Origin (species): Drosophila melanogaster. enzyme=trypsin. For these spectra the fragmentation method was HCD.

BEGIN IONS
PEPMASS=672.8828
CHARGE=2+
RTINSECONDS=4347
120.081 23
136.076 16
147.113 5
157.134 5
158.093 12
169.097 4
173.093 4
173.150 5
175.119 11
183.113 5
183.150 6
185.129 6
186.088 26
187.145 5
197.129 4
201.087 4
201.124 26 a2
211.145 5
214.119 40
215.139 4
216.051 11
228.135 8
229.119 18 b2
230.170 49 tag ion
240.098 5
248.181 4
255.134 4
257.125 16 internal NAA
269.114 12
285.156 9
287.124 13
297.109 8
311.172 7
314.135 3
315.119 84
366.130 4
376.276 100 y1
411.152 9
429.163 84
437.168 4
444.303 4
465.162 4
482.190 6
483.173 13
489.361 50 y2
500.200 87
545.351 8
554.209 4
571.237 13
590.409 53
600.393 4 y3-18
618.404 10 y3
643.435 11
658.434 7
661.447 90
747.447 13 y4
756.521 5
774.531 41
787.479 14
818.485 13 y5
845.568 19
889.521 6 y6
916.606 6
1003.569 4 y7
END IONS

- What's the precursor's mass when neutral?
  It comes to 1343.751 Da, via (m/z − 1.00728) × 2.

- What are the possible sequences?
  DLINAAEELK[TMT6plex] (almost certain, 99%)

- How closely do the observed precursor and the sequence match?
  Calculated m/z: 672.8822; error: +0.8 ppm.

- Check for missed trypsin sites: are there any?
  Count: 0.

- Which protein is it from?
  LD45607p (CG31879, Q7KTG0), residues 391 to 400.